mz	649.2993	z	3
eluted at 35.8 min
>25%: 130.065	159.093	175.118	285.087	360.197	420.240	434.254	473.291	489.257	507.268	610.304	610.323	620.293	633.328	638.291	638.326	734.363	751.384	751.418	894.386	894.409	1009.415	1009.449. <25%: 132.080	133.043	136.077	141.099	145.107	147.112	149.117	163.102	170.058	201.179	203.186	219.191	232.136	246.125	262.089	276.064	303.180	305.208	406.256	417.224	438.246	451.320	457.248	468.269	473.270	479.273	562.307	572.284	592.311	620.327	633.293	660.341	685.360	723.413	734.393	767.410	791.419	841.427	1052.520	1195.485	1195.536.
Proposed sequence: (itraq8)-DSMIWDC(cam)TC(cam)IGAGR (99%)
PTMs: an iTRAQ 8-plex tag on the N-terminus, carbamidomethylation on C7 and carbamidomethylation on C9; Elemental formula: C73[13C]7H128N23[15N]O26S3; Share of listed intensity explained: 44%; Cleavages seen: 11 of 13; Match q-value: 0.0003; Source protein: Fibronectin (FN1, A0ABI7ZUC0)
Ion assignments: [(175.118, "y1"), (232.136, "y2"), (303.180, "y3"), (360.197, "y4"), (473.291, "y5"), (734.363, "y7"), (894.386, "y8"), (1009.415, "y9"), (1195.485, "y10"), (420.240, "b1"), (507.268, "b2"), (751.384, "b4"), (1052.520, "b6"), (489.257, "b2-H2O"), (620.293, "b3-H2O"), (479.273, "a2"), (610.323, "a3"), (276.064, "int DC(cam)"), (133.043, "C(cam) immonium"), (159.093, "W immonium")]

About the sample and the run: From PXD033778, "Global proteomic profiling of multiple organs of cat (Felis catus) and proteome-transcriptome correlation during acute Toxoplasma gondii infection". The biological material was derived from Felis catus. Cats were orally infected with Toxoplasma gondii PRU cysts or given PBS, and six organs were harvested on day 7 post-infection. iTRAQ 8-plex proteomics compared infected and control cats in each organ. Conditions of this sample: time: 7 days post-infection. The protease used was trypsin. Instrument for these spectra: TripleTOF 5600.